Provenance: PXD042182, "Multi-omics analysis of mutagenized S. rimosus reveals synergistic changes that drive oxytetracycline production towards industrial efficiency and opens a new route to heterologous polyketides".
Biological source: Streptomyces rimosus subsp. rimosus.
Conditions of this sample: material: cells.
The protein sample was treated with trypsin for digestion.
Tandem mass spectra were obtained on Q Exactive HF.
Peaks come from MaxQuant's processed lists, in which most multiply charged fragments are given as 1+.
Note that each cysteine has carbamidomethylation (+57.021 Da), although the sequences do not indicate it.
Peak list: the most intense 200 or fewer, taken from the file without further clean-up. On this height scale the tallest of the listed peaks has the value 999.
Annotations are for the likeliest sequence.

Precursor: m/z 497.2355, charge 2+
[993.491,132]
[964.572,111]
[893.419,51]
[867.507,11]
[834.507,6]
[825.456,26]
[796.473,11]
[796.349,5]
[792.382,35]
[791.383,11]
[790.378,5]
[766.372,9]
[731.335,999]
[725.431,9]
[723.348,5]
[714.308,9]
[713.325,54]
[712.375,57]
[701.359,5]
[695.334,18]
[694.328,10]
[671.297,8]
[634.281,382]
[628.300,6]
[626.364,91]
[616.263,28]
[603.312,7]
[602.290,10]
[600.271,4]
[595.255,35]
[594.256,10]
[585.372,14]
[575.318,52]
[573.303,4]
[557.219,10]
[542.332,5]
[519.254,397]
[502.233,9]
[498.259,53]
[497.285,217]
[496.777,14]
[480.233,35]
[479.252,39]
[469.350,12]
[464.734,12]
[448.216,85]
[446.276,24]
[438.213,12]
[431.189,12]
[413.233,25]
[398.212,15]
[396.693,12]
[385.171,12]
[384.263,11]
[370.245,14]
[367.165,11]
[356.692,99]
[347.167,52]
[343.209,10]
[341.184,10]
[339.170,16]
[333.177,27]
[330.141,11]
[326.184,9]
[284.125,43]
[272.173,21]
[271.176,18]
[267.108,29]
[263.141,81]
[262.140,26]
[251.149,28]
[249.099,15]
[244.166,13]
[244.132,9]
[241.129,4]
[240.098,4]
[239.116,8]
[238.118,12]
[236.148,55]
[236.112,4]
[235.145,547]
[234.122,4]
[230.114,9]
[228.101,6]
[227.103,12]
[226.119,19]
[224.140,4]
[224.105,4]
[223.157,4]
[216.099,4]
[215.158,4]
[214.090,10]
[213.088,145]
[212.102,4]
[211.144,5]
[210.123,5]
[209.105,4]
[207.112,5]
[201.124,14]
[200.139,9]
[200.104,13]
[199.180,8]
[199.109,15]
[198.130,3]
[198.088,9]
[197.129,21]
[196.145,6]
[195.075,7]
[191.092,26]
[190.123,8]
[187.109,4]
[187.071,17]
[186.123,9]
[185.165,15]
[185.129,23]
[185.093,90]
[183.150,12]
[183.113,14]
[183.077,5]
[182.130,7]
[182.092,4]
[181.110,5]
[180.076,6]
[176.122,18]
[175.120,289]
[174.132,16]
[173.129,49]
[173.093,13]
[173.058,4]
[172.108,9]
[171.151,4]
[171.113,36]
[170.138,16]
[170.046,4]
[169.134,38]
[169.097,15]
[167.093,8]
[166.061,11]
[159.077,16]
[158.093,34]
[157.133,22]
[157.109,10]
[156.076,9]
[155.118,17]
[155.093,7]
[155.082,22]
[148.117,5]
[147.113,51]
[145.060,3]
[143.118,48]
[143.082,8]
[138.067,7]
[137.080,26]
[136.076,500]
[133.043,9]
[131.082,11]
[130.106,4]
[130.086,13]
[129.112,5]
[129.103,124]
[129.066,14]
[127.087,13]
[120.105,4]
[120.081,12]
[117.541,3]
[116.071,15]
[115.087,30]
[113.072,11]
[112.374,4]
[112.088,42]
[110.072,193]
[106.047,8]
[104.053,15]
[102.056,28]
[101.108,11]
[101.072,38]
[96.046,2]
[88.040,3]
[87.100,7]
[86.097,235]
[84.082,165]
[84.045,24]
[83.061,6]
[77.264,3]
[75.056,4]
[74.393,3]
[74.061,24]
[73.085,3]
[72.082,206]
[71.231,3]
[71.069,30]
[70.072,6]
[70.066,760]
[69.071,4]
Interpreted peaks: y1 175.12 | y3 347.17 | y4 448.22 | y5 519.25 | y6 634.28 | y7 731.34 | b2 263.14 | y1-H2O 157.11 | y1-NH3 158.09 | y3-NH3 330.14 | y4-NH3 431.19 | y4-NH3^2+ 216.10 | y5-NH3 502.23 | y7-H2O 713.33 | y7-NH3 714.31 | a2 235.15 | int TG-CO 131.08 | int GD-CO 145.06 | int AT-H2O 155.08 | int TG 159.08 | int VP-CO 169.13 | int GD 173.06 | int AT 173.09 | int PD-CO 185.09 | int DA 187.07 | int VP 197.13 | int ATG-H2O 212.10 | int PD 213.09 | int ATG 230.11 | int PDA 284.13 | int PDAT 385.17 | int PDATGD 557.22 | Imm-P 70.07 | Imm-V 72.08 | Imm-T 74.06 | Imm-D 88.04 | Imm-R-NH3 112.09 | Imm-R 129.11 | Imm-Y 136.08 | Imm-P isotope 71.07 | Imm-V isotope 73.09 | Imm-Y isotope 137.08 | y1 isotope 176.12 | int VP isotope 198.13 | int PD isotope 214.09 | a2 isotope 236.15
Sequence: YVPDATGDR
Probability correct: 99%
Molecular formula: C42H64N12O16; Theoretical neutral mass: 992.4563 Da; Bonds covered: 6 of 8; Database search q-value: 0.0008; Measured neutral mass: 992.456 Da